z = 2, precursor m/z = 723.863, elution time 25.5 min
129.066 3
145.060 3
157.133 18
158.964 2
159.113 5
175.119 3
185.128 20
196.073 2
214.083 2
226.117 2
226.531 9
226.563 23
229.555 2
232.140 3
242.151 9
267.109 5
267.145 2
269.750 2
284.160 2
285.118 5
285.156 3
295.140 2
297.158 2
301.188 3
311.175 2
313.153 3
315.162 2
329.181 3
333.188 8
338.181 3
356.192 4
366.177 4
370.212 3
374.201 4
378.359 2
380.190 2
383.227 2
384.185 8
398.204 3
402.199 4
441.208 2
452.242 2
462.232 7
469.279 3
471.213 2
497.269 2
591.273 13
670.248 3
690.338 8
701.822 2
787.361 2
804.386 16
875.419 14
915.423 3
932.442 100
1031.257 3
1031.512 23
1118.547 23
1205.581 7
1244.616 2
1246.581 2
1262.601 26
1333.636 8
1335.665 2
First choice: IAGSSVGANVEETGR (99%)
Formula: C58H99N19O24
Intensity explained: 72%
Cleavages seen: 14 of 14
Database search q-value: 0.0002
Measured neutral mass: 1445.711 Da
Residues the ladder does not order: none
Labelled peaks: internal-AG = 129.066, internal-GS = 145.060, a2 = 157.133, y1 = 175.119, b2 = 185.128, y2 = 232.140, b3 = 242.151, internal-ANV = 285.156, a4 = 301.188, b4-H2O = 311.175, b4 = 329.181, y3 = 333.188, b5-H2O = 398.204, y4 = 462.232, b6-H2O = 497.269, y5 = 591.273, y6 = 690.338, y7-NH3 = 787.361, y7 = 804.386, y8 = 875.419, y9-NH3 = 915.423, y9 = 932.442, y10 = 1031.512, y11 = 1118.547, y12 = 1205.581, y13 = 1262.601, y14 = 1333.636

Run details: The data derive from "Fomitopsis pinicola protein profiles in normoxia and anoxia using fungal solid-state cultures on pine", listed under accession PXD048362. The analysed material came from Fomitopsis pinicola. Protease: trypsin. MS instrument: Orbitrap Exploris 480.